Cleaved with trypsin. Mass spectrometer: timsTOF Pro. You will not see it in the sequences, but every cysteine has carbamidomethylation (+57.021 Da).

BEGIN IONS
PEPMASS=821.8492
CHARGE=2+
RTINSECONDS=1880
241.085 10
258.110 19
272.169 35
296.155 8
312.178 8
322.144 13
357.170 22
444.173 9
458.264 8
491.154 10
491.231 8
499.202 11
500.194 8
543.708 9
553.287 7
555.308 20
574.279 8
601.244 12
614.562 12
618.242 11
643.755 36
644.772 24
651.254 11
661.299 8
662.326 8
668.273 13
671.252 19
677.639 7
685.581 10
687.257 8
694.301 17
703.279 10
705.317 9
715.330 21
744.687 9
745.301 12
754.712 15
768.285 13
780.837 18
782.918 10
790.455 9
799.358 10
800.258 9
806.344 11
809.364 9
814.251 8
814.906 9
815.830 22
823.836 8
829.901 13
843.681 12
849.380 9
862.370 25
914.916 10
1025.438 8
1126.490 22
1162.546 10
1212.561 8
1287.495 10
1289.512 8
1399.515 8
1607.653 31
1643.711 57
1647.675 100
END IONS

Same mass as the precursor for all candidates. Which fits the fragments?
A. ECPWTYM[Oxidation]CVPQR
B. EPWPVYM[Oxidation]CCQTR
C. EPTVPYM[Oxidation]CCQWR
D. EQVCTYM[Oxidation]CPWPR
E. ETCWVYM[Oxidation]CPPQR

D, which is EQVCTYM[Oxidation]CPWPR.

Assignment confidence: 99%
Annotated peaks:
| m/z | ion |
|---|---|
| 241.085 | b2-NH3 |
| 258.110 | b2 |
| 272.169 | y2 |
| 357.170 | b3 |
| 444.173 | int CPW |
| 499.202 | b4-H2O |
| 555.308 | y4 |
| 643.755 | y9^2 |
| 715.330 | y5 |
| 862.370 | y6 |
| 1025.438 | y7 |
| 1126.490 | y8 |